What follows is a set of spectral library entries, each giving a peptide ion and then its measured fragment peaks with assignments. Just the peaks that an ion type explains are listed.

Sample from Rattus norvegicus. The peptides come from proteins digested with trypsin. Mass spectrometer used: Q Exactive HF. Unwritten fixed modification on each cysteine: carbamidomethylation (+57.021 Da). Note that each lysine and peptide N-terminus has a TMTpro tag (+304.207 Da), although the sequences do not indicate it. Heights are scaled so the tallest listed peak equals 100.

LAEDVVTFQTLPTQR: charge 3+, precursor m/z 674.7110
[
120.0807=24.43 Imm-F
175.1188=7.82 y1
183.1126=3.69 int VT-H2O
201.1232=2.84 int VT
212.1028=4.91 int QT-H2O
221.1283=8.55 int TF-CO
230.1134=2.02 int QT
249.1232=3.13 int TF
276.1342=4.19 int FQ
286.1509=2.16 y2-NH3
305.2144=2.62 tag ion
316.1138=2.10 int AED
359.1713=3.49 int TFQ-H2O
377.1819=2.80 int TFQ
390.3038=2.68 a1
418.2983=15.64 b1
483.2672=1.85 y4-H2O
484.2509=10.57 y4-NH3
489.3353=9.40 b2
501.2777=46.92 y4
614.3618=15.73 y5
618.3779=10.52 b3
697.3964=1.93 y6-H2O
715.4095=35.55 y6
733.4049=100.00 b4
804.4787=6.30 a5
825.4570=5.88 y7-H2O
826.4425=7.92 y7-NH3
832.4731=65.92 b5
843.4675=25.95 y7
903.5467=1.58 a6
931.5414=21.63 b6
972.5262=1.55 y8-H2O
973.5118=2.18 y8-NH3
990.5365=18.53 y8
1014.5787=19.14 b7-H2O
1032.5892=13.33 b7
1073.5660=5.15 y9-H2O
1091.5844=24.44 y9
1172.6442=1.57 y10-H2O
1190.6548=4.35 y10
]
How sure: very strong, 99%

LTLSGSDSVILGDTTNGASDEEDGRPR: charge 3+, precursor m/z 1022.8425
[
175.1185=1.08 y1
243.1502=3.86 y4 2+
272.1712=3.72 y2
305.2138=1.26 tag ion
390.3029=1.37 a1
418.2978=4.28 b1
468.2665=1.42 y4-NH3
485.2934=11.49 y4
519.3453=2.54 b2
600.3203=2.04 y5
632.4294=3.46 b3
719.4619=2.64 b4
729.3636=1.83 y6
776.4827=1.45 b5
840.3945=1.84 y7-H2O
841.3812=1.00 y7-NH3
858.4043=10.29 y7
863.5144=1.75 b6
978.5416=5.00 b7
1043.4377=1.21 y9-NH3
1047.5624=4.84 b8-H2O
1060.4637=1.10 y9
1065.5732=6.69 b8
1146.6304=3.85 b9-H2O
1164.6415=6.43 b9
1171.4974=1.15 y11-NH3
1188.5217=2.19 y11
1277.7261=4.68 b10
1285.5396=1.47 y12-NH3
1302.5657=1.29 y12
1390.8091=1.98 b11
1403.6099=1.40 y13
1486.6449=1.85 y14-H2O
1504.6600=18.02 y14
1562.8585=1.96 b13
1619.6873=1.11 y15
1659.6847=1.32 y16-NH3
1676.7065=2.20 y16
1789.7916=2.36 y17
1902.8766=1.75 y18
2070.9580=1.52 y20-H2O
2088.9756=11.82 y20
2348.0547=1.78 y23
2435.0884=2.92 y24
2548.1726=2.16 y25
2649.2205=5.55 y26
3066.5061=100.00 precursor
]
How sure: very strong, 99%

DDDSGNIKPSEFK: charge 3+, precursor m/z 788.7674
[
305.2142=19.38 tag ion
420.2412=8.64 b1
451.3194=16.65 y1
535.2681=10.04 b2
598.3879=14.11 y2
650.2950=20.76 b3
794.3472=5.05 b5
814.4619=8.50 y4
880.3946=4.43 a6
893.5056=4.88 y5-H2O
908.3904=28.92 b6
911.5150=100.00 y5
993.4805=6.92 a7
1021.4741=19.83 b7
1343.8177=15.72 y6
1425.7814=11.98 a8
1453.7751=62.66 b8
1714.9976=11.15 y10
1766.9034=8.22 b11
1830.0255=5.71 y11
1945.0522=5.35 y12
]
How sure: very strong, 99%

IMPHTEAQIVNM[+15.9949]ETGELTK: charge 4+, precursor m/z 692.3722
[
110.0712=29.12 Imm-H
159.0764=5.07 int TG
187.0713=4.73 int GE
207.1240=3.19 int PH-CO
235.1188=4.05 int PH
262.0854=5.07 int NM[+15.9949]
288.1191=3.75 int ETG
305.2145=17.37 tag ion
390.3038=3.13 a1
418.2985=14.21 b1
451.3200=44.57 y1
549.3392=24.82 b2
552.3676=45.22 y2
665.4520=15.93 y3
755.4564=7.29 a4
783.4516=16.83 b4
794.4951=3.30 y4
851.5167=9.73 y5
866.4889=4.90 b5-H2O
884.4979=10.65 b5
985.5465=3.88 a6
995.5303=9.79 b6-H2O
1013.5410=25.05 b6
1066.5677=7.34 b7-H2O
1084.5785=41.54 b7
1184.6421=17.21 a8
1194.6259=14.69 b8-H2O
1212.6364=100.00 b8
1307.7026=6.20 b9-H2O
1325.7214=47.00 b9
1424.7878=16.09 b10
1538.8314=10.60 b11
1621.8708=4.33 b12-CH4SO
1685.8691=7.42 b12
]
How sure: very strong, 99%